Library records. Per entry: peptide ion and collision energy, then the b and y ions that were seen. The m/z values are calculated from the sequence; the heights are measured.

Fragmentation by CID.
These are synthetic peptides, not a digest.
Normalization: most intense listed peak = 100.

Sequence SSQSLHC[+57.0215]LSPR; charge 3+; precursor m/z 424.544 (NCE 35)
175.07,13 b2
175.12,13 y1
180.11,1 y3 2+
236.65,1 y4 2+
272.17,3 y2
303.13,1 b3
316.66,4 y5 2+
320.66,2 b6 2+
359.20,9 y3
385.19,1 y6 2+
390.16,4 b4
400.67,2 b7 2+
441.73,9 y7 2+
457.21,3 b8 2+
472.29,4 y4
485.25,33 y8 2+
500.73,1 b9 2+
503.25,1 b5
549.26,100 b10 2+
549.28,100 y9 2+
592.80,16 y10 2+
632.32,5 y5
640.30,1 b6
769.38,1 y6
800.34,1 b7
882.46,1 y7
913.42,1 b8
969.49,1 y8
1000.45,1 b9

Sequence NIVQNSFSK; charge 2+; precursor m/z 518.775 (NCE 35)
147.11,1 y1
228.13,24 b2
234.14,3 y2
327.20,15 b3
381.21,4 y3
405.21,8 y7 2+
455.26,5 b4
461.75,6 y8 2+
468.25,4 y4
569.30,2 b5
582.29,10 y5
656.34,2 b6
710.35,27 y6
803.40,2 b7
809.42,100 y7
890.44,4 b8
922.50,1 y8

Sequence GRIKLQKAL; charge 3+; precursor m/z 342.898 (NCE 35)
132.10,16 y1
164.11,1 b3 2+
166.12,1 y3 2+
203.14,6 y2
214.13,20 b2
228.16,5 b4 2+
230.15,2 y4 2+
284.70,42 b5 2+
286.69,51 y5 2+
331.23,38 y3
348.73,1 b6 2+
350.74,2 y6 2+
407.28,10 y7 2+
412.78,100 b7 2+
448.30,45 b8 2+
455.31,54 b4
459.29,28 y4
485.33,25 y8 2+
568.39,4 b5
572.38,13 y5
696.45,8 b6
700.47,1 y6
813.56,1 y7
824.55,1 b7

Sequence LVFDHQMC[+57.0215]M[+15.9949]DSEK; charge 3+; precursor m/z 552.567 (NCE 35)
182.10,1 y3 2+
213.16,5 b2
276.16,1 y2
313.13,1 y5 2+
360.23,1 b3
363.19,1 y3
370.69,1 b6 2+
393.14,1 y6 2+
436.21,1 b7 2+
458.66,1 y7 2+
475.26,1 b4
478.21,1 y4
516.23,1 b8 2+
522.69,1 y8 2+
589.74,1 b9 2+
591.22,2 y9 2+
612.31,1 b5
625.25,1 y5
647.26,1 b10 2+
648.74,2 y10 2+
690.77,2 b11 2+
722.27,100 y11 2+
740.37,1 b6
755.29,1 b12 2+
771.80,3 y12 2+
785.28,1 y6
871.41,1 b7
916.32,1 y7
1031.44,1 b8
1044.38,1 y8

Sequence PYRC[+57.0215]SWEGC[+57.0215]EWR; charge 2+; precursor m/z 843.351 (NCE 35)
261.12,2 b2
361.20,62 y2
417.22,9 b3
418.67,2 y6 2+
425.69,1 b6 2+
490.21,4 b7 2+
490.24,4 y3
511.71,1 y7 2+
518.72,1 b8 2+
555.23,1 y8 2+
577.26,3 b4
598.73,2 b9 2+
635.24,1 y9 2+
650.27,4 y4
663.26,4 b10 2+
664.29,5 b5
707.29,83 y5
713.29,14 y10 2+
756.30,4 b11 2+
794.82,9 y11 2+
836.34,7 y6
850.37,7 b6
979.41,78 b7
1022.41,14 y7
1036.43,6 b8
1109.45,19 y8
1196.46,4 b9
1269.48,34 y9
1325.50,100 b10
1425.58,1 y10
1511.58,16 b11

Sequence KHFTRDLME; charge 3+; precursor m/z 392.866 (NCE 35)
148.06,11 y1
207.12,1 b3 2+
257.64,1 b4 2+
266.16,1 b2
279.10,1 y2
382.68,1 y6 2+
393.21,1 b6 2+
413.23,1 b3
449.75,9 b7 2+
456.22,1 y7 2+
507.21,7 y4
514.28,4 b4
515.27,100 b8 2+
524.75,1 y8 2+
663.31,1 y5
670.38,1 b5
764.36,1 y6
785.41,1 b6
898.49,1 b7
911.43,1 y7

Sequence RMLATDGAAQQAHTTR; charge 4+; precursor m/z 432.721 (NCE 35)
172.10,1 y4 3+
175.12,3 y1
189.11,2 y3 2+
201.12,3 b3 2+
276.17,1 y2
281.15,3 y7 3+
287.16,9 b5 2+
288.15,2 b2
293.16,6 y5 2+
304.83,13 y8 3+
328.51,9 y9 3+
344.68,6 b6 2+
347.51,21 y10 3+
357.19,9 y6 2+
373.19,12 b7 2+
377.21,12 y3
385.85,26 y11 3+
401.23,27 b3
408.71,28 b8 2+
419.54,31 y12 3+
421.22,100 y7 2+
443.22,5 y13 3+
444.22,10 b9 2+
456.74,85 y8 2+
472.27,19 b4
480.91,3 y14 3+
484.91,3 b14 3+
492.25,16 y9 2+
508.25,2 b10 2+
514.27,4 y4
518.59,4 b15 3+
520.77,47 y10 2+
524.59,7 y15 3+
572.28,7 b11 2+
573.32,9 b5
578.28,19 y11 2+
585.31,66 y5
628.80,4 y12 2+
664.32,1 y13 2+
676.33,1 b13 2+
688.34,7 b6
713.37,2 y6
726.85,1 b14 2+
745.37,3 b7
777.38,1 b15 2+
816.40,1 b8
1040.52,1 y10